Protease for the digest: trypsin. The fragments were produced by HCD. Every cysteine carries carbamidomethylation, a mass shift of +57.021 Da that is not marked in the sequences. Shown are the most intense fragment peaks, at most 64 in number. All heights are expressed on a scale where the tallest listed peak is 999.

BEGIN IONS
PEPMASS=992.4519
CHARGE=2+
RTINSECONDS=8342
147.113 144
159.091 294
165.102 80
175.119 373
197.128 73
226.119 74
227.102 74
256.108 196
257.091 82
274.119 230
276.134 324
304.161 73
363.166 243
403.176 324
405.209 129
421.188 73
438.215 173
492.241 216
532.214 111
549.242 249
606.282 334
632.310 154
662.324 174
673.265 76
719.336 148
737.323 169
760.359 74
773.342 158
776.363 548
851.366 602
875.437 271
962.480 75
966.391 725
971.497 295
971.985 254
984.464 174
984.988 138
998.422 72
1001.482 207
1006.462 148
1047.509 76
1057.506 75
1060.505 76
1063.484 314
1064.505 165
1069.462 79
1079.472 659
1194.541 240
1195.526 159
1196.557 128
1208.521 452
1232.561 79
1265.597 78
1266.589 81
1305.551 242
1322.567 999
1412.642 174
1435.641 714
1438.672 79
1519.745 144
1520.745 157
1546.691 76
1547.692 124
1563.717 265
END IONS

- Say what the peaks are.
  175.119 (y1 +R) | 304.161 (y2 +E) | 405.209 (y3 +T) | 492.241 (y4 +S) | 606.282 (y5 +N) | 737.323 (y6 +M) | 851.366 (y7 +N) | 966.391 (y8 +D) | 1079.472 (y9 +L) | 1208.521 (y10 +E) | 1322.567 (y11 +N) | 1435.641 (y12 +L) | 1563.717 (y13 +Q) | 274.119 (b2 +WS) | 421.188 (b3 +F) | 549.242 (b4 +Q) | 662.324 (b5 +L) | 776.363 (b6 +N) | 1546.691 (y13-NH3) | 773.342 (y13-H2O++) | 256.108 (b2-H2O) | 403.176 (b3-H2O) | 532.214 (b4-NH3) | 1001.482 (b8-NH3) | 276.134 (internal FQ) | 363.166 (internal SFQ) | 159.091 (W immonium) | 1547.692 (y13-NH3 M+1)

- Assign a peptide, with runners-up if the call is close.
  WSFQLNELDNMNSTER
Est. probability: 0.99

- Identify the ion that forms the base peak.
  The ion y11 gives the peak at m/z 1322.567; it corresponds to the last 11 residues (NELDNMNSTER), charge 1+.